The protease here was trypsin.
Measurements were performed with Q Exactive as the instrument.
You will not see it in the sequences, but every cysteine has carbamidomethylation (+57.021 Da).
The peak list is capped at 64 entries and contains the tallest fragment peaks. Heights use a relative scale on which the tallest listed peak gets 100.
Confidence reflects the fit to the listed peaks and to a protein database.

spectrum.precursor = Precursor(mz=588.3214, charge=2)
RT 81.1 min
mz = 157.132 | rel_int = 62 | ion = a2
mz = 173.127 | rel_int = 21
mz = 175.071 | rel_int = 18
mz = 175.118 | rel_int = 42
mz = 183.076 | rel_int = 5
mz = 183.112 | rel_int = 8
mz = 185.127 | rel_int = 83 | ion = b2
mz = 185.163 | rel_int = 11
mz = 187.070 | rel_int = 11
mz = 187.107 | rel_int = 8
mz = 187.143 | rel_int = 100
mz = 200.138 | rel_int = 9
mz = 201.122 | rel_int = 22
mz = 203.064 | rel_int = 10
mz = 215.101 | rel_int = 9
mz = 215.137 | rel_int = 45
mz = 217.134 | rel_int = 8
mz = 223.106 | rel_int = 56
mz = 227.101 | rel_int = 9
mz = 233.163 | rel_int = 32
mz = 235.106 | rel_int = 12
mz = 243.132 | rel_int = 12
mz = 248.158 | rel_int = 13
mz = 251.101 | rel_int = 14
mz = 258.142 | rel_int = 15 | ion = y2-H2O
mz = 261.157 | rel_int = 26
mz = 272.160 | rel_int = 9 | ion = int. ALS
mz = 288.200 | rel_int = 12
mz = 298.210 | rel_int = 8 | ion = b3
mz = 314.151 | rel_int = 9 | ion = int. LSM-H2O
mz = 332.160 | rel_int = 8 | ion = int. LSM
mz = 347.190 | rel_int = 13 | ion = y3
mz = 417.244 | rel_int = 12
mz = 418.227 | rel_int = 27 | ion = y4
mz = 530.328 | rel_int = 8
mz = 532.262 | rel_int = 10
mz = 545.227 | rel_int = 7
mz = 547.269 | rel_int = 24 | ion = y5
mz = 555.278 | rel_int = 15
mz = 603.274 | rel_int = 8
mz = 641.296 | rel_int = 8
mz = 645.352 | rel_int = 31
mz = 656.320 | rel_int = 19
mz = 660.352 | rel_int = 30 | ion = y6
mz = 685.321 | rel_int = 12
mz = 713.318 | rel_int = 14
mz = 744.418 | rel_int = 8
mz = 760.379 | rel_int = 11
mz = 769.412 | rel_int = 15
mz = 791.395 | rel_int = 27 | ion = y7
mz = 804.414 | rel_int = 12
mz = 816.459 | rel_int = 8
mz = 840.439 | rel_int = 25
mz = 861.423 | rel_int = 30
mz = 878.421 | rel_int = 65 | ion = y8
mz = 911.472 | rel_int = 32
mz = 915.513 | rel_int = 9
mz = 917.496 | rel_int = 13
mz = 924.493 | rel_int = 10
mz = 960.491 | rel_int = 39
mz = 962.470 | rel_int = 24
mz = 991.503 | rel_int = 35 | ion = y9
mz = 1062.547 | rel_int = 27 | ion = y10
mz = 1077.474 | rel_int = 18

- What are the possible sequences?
  - IALSMIEAAEK	99%